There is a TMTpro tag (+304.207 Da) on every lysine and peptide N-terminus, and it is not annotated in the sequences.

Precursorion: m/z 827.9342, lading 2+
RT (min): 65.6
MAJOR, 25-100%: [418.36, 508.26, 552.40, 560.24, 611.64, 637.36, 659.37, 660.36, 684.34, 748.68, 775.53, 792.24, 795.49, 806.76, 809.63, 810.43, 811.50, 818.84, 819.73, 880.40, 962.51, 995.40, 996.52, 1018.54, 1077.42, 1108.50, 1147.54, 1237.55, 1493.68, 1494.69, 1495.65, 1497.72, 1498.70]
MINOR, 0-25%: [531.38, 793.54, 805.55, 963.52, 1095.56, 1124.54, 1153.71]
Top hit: ILEDQDELGYR
Match confidence: 0.99
Alternatives: none
Elemental formula: C66[13C]7H116N16[15N]2O25
Calculated monoisotopic mass: 1653.8535 Da
Precursor mass error: +0.2 ppm
Explained intensity: 37%
Bonds covered: 6 of 10
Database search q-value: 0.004
From protein: Nucleolar complex protein 3 (Noc3, Q9VI82)
Residues: 561-571
Species: Drosophila melanogaster
Order not shown by the fragments: Q5-D6, L8-R11
Ions assigned: {"b4": 775.53, "precursor-H2O^2": 818.84, "y7": 880.40, "y5": 637.36, "b6": 1018.54, "y10": 1237.55, "b3": 660.36, "b1": 418.36, "y8": 995.40, "b7": 1147.54, "y4": 508.26, "b2": 531.38, "y9": 1124.54}

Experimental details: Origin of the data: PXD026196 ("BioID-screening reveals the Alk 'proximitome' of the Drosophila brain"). Sample species: Drosophila melanogaster. The study maps proteins in proximity to the receptor tyrosine kinase Alk in the Drosophila larval brain by in vivo proximity labelling with BirA*, TurboID and miniTurbo fused to endogenous Alk via CRISPR/Cas9 knock-in. Biotinylated proteins were enriched on streptavidin and quantified by multiplexed TMTpro LC-MS/MS against control brains. Sample details: material: larval brain; extract: streptavidin pull-down of biotinylated proteins. The protease used was trypsin. The instrument was Orbitrap Fusion Lumos, and the fragmentation method was CID. Fragment m/z values are accurate only to about 0.5.